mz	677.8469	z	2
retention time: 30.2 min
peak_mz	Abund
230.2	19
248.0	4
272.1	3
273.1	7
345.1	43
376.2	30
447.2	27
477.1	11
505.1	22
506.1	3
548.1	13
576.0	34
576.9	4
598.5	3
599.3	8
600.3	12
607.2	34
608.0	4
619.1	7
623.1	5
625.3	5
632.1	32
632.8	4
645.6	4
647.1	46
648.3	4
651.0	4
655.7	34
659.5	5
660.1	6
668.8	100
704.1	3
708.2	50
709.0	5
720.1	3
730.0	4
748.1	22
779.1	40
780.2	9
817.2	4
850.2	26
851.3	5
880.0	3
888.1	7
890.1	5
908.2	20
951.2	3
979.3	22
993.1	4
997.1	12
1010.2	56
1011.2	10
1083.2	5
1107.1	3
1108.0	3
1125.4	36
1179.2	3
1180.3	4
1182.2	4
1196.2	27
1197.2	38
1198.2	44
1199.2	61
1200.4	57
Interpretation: (+229.16)-DC(+57.02)AATC(+57.02)AK(+229.16) [high]
Mods: a TMT 6/10/11-plex tag on the N-terminus, carbamidomethylation on C2, carbamidomethylation on C6 and a TMT 6/10/11-plex tag on K8
Formula: C49[13C]8H97N13[15N]2O18S2
Precursor mass error: +0.4 ppm
Backbone bonds with an ion: 7 of 7
From protein: Protein CASP (Cux1, P70403)
Location: 648-655
Species: Mus musculus
Stretches of unproven order: none
Ions assigned: b1 (345.1), y1 (376.2), y2 (447.2), a2 (477.1), b2 (505.1), b2 isotope (506.1), a3 (548.1), b3 (576.0), b3 isotope (576.9), y3 (607.2), a4 (619.1), b4 (647.1), b4 isotope (648.3), precursor-18^2+ (668.8), y4 (708.2), y4 isotope (709.0), b5 (748.1), y5 (779.1), y5 isotope (780.2), y6 (850.2), y6 isotope (851.3), b6-18 (890.1), b6 (908.2), b7 (979.3), y7 (1010.2), y7 isotope (1011.2)

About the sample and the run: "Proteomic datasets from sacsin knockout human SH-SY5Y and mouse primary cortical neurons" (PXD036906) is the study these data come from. Taxon: Mus musculus. The proteins were cleaved with trypsin. Fragmentation used: CID. The fragment scans are low resolution (about ±0.5 m/z).